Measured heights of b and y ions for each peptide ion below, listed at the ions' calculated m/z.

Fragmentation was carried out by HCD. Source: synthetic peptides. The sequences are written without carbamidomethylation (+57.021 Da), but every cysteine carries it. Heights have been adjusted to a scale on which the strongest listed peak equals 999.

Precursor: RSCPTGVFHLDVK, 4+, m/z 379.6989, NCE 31
- 147.113  701 (y1)
- 202.589  168 (b3^2)
- 244.140  328 (b2)
- 246.181  941 (y2)
- 301.639  98 (b5^2)
- 306.179  99 (y5^2)
- 348.168  114 (b9^3)
- 361.208  190 (y3)
- 379.713  231 (y6^2)
- 404.171  999 (b3)
- 429.248  24 (y7^2)
- 457.758  77 (y8^2)
- 474.292  266 (y4)
- 508.282  30 (y9^2)
- 556.809  20 (y10^2)
- 611.351  233 (y5)
- 659.293  20 (b6)
- 758.420  205 (y6)
- 914.509  46 (y8)
- 1015.557  28 (y9)

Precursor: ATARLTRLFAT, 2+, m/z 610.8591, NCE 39
- 120.066  481 (y1)
- 173.092  999 (b2)
- 191.103  280 (y2)
- 244.129  12 (b3)
- 307.685  22 (b6^2)
- 338.171  26 (y3)
- 385.735  731 (b7^2)
- 400.230  282 (b4)
- 411.248  18 (y7^2)
- 442.277  126 (b8^2)
- 489.298  67 (y8^2)
- 513.314  91 (b5)
- 515.811  296 (b9^2)
- 524.817  463 (y9^2)
- 551.330  339 (b10^2)
- 575.341  45 (y10^2)
- 607.356  172 (y5)
- 614.362  95 (b6)
- 708.404  306 (y6)
- 770.463  29 (b7)
- 821.488  451 (y7)
- 1030.616  18 (b9)

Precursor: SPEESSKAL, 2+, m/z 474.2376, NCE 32
- 132.102  226 (y1)
- 185.092  462 (b2)
- 203.139  227 (y2)
- 253.153  12 (y5^2)
- 314.135  217 (b3)
- 331.234  127 (y3)
- 373.172  18 (b7^2)
- 408.690  60 (b8^2)
- 418.266  108 (y4)
- 430.722  999 (y8^2)
- 443.177  161 (b4)
- 505.298  285 (y5)
- 530.209  93 (b5)
- 617.241  35 (b6)
- 634.341  309 (y6)
- 763.383  411 (y7)
- 816.373  60 (b8)
- 860.436  48 (y8)

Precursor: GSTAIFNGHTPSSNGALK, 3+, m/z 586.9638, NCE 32
- 145.061  74 (b2)
- 147.113  262 (y1)
- 246.108  40 (b3)
- 260.197  115 (y2)
- 317.146  194 (b4)
- 331.234  43 (y3)
- 387.211  68 (y8^2)
- 506.265  100 (y10^2)
- 534.775  93 (y11^2)
- 589.330  49 (y6)
- 591.797  286 (y12^2)
- 665.331  805 (y13^2)
- 676.362  86 (y7)
- 721.873  555 (y14^2)
- 757.392  461 (y15^2)
- 773.415  999 (y8)
- 807.915  53 (y16^2)
- 874.463  332 (y9)
- 1011.522  67 (y10)
- 1068.543  59 (y11)

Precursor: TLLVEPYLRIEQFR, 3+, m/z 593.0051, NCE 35
- 175.119  84 (y1)
- 215.139  389 (b2)
- 322.187  12 (y2)
- 328.223  98 (b3)
- 450.246  39 (y3)
- 481.283  11 (y7^2)
- 562.814  12 (y8^2)
- 579.289  14 (y4)
- 611.341  490 (y9^2)
- 675.862  333 (y10^2)
- 692.373  29 (y5)
- 725.396  618 (y11^2)
- 781.938  999 (y12^2)
- 838.480  30 (y13^2)

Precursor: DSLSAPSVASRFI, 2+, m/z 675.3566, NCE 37
- 132.102  6 (y1)
- 203.066  133 (b2)
- 279.170  18 (y2)
- 316.150  46 (b3)
- 403.182  49 (b4)
- 435.271  21 (y3)
- 438.751  81 (y8^2)
- 474.219  9 (b5)
- 522.303  56 (y4)
- 593.341  145 (y5)
- 692.409  73 (y6)
- 779.441  130 (y7)
- 876.494  999 (y8)
- 947.531  140 (y9)
- 1034.563  198 (y10)
- 1071.543  3 (b11)
- 1147.647  10 (y11)